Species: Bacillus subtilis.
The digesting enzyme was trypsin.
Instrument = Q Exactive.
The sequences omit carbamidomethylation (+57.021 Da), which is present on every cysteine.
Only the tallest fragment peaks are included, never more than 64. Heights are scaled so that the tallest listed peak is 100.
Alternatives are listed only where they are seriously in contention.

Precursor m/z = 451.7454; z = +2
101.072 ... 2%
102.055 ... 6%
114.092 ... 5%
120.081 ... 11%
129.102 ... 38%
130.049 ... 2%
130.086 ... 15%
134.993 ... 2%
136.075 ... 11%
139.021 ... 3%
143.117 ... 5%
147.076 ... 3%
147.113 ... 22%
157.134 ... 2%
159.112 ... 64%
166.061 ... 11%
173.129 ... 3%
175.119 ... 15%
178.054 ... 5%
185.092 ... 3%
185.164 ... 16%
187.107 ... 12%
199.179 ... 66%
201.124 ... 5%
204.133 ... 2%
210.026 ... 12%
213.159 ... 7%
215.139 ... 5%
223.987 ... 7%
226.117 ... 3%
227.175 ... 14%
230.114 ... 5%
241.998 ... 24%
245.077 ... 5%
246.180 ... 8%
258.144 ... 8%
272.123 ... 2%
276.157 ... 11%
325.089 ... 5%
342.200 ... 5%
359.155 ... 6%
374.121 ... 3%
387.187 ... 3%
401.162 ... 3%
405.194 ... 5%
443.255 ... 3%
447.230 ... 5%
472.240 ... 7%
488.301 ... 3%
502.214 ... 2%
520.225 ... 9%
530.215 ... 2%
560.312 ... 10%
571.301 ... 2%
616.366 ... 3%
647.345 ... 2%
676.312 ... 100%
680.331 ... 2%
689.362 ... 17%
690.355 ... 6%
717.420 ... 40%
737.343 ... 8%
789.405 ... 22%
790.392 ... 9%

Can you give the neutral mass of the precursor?
The m/z less the proton mass (1.00728), all multiplied by 2, is 901.476 Da.

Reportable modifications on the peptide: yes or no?
No, none.

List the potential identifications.
- IIGVDEEK [near certain]

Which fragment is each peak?
147.11 [y(1)], 276.16 [y(2)], 405.19 [y(3)], 520.23 [y(4)], 676.31 [y(6)], 789.41 [y(7)], 227.18 [b(2)], 129.10 [y(1)-H2O], 130.09 [y(1)-NH3], 258.14 [y(2)-H2O], 387.19 [y(3)-H2O], 502.21 [y(4)-H2O], 199.18 [a(2)], 272.12 [int GVD], 374.12 [int DEE], 102.06 [immonium E]

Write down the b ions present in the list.
b2.

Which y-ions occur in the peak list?
y1, y2, y3, y4, y6 and y7.